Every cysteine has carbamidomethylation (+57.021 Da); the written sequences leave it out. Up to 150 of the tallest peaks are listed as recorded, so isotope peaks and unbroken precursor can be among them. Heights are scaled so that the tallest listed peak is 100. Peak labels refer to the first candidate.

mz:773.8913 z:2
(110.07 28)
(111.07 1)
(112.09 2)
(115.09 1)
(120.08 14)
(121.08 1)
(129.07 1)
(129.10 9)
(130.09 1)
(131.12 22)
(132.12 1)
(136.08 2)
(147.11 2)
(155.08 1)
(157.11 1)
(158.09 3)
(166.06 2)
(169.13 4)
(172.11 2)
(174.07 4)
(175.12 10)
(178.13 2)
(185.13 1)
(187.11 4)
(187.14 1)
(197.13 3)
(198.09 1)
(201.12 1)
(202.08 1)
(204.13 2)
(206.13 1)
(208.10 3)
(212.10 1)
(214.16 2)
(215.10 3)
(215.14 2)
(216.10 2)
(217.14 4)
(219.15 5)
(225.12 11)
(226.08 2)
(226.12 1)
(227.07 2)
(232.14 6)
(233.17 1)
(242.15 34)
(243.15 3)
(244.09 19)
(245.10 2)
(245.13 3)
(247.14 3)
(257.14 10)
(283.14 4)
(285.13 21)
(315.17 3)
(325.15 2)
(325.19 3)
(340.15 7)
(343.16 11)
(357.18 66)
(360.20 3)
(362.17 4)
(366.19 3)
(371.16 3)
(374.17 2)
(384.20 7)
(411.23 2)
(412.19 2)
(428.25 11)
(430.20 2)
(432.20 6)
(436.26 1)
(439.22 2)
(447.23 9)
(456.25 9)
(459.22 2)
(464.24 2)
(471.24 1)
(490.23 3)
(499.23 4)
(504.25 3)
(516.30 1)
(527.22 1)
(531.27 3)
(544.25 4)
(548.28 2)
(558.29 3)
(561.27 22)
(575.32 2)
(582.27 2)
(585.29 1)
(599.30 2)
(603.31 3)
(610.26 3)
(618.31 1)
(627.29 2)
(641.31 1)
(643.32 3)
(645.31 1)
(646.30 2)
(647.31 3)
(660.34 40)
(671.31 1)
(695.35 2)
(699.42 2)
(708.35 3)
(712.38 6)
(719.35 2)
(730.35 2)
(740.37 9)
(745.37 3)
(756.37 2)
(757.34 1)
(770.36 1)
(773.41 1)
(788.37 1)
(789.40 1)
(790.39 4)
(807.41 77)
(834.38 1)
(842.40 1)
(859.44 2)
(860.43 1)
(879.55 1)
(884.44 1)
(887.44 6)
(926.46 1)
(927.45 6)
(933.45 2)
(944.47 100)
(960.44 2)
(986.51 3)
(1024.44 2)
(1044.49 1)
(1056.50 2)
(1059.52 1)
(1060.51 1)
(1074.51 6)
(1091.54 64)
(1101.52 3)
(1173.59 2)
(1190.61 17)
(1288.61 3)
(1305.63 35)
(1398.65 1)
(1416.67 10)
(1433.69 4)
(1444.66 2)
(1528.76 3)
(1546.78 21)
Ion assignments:
y1: 175.12
y2: 232.14
y3: 360.20
y4: 447.23
y5: 561.27
y6: 660.34
y7: 807.41
y8: 944.47
y9: 1091.54
y10: 1190.61
y11: 1305.63
y12: 1433.69
b2: 242.15
b3: 357.18
b4: 456.25
b5: 603.31
b6: 740.37
b7: 887.44
b8: 986.51
y1-H2O: 157.11
y1-NH3: 158.09
y4-NH3: 430.20
y5-NH3: 544.25
y6-NH3: 643.32
y7-H2O: 789.40
y7-NH3: 790.39
y8-H2O: 926.46
y8-NH3: 927.45
y9-NH3: 1074.51
y10-NH3: 1173.59
y11-NH3: 1288.61
y12-NH3: 1416.67
y12-H2O^2: 708.35
b2-NH3: 225.12
b3-NH3: 340.15
b4-NH3: 439.22
b10-H2O^2: 585.29
a2: 214.16
a4: 428.25
a5: 575.32
a6: 712.38
precursor: 1546.78
internal SQ-H2O: 198.09
internal NS: 202.08
internal SQ: 216.10
internal VF-CO: 219.15
internal QD: 244.09
internal VF: 247.14
internal FH-CO: 257.14
internal FH: 285.13
internal QDV: 343.16
internal DVF: 362.17
internal VFH: 384.20
internal FHF: 432.20
internal QDVF: 490.23
internal DVFH: 499.23
internal VFHF: 531.27
imm. H: 110.07
imm. R-NH3: 112.09
imm. F: 120.08
imm. H M+1: 111.07
imm. F M+1: 121.08
b2-NH3 M+1: 226.12
b2 M+1: 243.15
internal QD M+1: 245.10
Peptide call: LQDVFHFVNSQGR
Est. probability: 0.99
Runners-up: none found
Formula: C69H103N21O20
Calculated monoisotopic mass: 1545.7688 Da
Matched intensity: 80%
Backbone bonds with an ion: 12 of 12
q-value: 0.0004
From protein: Leukotriene A-4 hydrolase isoform X1 (LOC118266432, A0A9R0EHW0)
Location: 618-630
Taxon: Spodoptera frugiperda
Order taken from the database: none

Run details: The study's record names Spodoptera frugiperda and Trichoplusia ni. Sample details: strain: Sf21; material: cells; extract: tryptic peptides, high pH reversed-phase prefractionated; method: MaxQuant Andromeda peak list, HCD FTMS. The peptides result from digestion with trypsin. Charge deconvolution was applied to those fragments whose charge was readable.